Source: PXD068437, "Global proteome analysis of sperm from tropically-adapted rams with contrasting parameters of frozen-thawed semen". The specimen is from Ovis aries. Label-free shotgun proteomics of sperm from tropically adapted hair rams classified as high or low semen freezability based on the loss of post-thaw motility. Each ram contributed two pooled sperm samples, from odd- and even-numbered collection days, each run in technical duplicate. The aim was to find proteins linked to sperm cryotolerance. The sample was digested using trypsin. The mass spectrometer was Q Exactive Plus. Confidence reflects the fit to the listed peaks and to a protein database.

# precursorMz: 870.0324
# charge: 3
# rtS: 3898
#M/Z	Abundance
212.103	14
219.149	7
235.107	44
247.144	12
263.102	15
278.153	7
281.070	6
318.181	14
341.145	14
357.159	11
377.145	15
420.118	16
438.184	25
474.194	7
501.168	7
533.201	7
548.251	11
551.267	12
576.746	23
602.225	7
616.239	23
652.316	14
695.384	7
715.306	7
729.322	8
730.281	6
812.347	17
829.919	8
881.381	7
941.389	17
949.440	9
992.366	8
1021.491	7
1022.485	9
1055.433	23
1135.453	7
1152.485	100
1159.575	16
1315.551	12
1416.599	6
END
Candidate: DFNPVC(+57.02)GSDLSTYPNEC(+57.02)TLC(+57.02)MK (prob. 99%)
Modified residues: carbamidomethylation on C6, carbamidomethylation on C17 and carbamidomethylation on C20
Chemical formula: C108H166N28O39S4
Calculated mass: 2607.0750 Da
Intensity explained: 75%
Backbone bonds with an ion: 13 of 21
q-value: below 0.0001
Annotated peaks: y2 at 278.153; y3 at 438.184; y4 at 551.267; y5 at 652.316; y6 at 812.347; y7 at 941.389; y8 at 1055.433; y9 at 1152.485; y9 2+ at 576.746; y10 at 1315.551; y11 at 1416.599; b2 at 263.102; b3 at 377.145; b4 at 474.194; y9-NH3 at 1135.453; a2 at 235.107; NP internal at 212.103; PNE internal at 341.145; PVC(+57.02) internal at 357.159; C(+57.02)GSD internal at 420.118; PNEC(+57.02)T internal at 602.225; PVC(+57.02)GSD internal at 616.239; PNEC(+57.02)TL internal at 715.306